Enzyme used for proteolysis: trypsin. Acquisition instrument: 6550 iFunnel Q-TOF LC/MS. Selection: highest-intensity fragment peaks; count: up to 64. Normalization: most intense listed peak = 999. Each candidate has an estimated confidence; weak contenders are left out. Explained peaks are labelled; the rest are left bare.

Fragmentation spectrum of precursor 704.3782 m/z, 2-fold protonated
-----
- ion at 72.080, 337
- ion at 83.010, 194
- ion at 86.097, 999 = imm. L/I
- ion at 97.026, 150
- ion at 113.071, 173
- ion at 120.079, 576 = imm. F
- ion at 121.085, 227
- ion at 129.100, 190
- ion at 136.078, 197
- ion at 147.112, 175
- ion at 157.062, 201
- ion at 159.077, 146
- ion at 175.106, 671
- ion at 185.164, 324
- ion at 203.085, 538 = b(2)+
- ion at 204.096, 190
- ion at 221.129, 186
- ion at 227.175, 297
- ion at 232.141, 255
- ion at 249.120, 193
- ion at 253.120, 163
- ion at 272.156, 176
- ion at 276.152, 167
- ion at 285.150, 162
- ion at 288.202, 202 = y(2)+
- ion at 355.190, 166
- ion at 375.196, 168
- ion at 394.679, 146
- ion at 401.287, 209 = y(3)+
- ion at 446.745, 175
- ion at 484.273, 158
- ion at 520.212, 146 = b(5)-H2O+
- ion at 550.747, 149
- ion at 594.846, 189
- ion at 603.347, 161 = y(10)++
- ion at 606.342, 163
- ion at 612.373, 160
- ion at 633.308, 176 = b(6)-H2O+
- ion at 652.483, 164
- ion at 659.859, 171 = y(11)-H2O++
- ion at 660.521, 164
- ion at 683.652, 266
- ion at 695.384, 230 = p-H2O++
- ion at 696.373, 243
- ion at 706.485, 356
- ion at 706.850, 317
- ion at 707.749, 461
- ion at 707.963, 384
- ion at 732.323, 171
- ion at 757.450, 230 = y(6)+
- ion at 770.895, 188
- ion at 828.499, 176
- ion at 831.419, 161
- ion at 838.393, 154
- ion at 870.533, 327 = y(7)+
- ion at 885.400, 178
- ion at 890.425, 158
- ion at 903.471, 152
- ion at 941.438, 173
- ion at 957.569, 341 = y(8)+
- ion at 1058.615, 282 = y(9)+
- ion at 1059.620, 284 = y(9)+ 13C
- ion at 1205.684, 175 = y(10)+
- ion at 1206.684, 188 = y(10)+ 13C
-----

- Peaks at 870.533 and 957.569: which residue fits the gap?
  With a residue mass of 87.032, serine (S) matches the gap of 87.036.

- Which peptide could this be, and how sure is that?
  AMFTSLDIQLLR, probability 99%

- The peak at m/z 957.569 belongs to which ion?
  The signal at m/z 957.569 corresponds to y(8)+, namely the last 8 residues (SLDIQLLR), charge 1+.

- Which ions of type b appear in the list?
  b2.

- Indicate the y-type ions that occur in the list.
  y2, y3, y6, y7, y8, y9 and y10.

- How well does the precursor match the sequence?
  The expected m/z is 704.3869, making the error -12.3 ppm.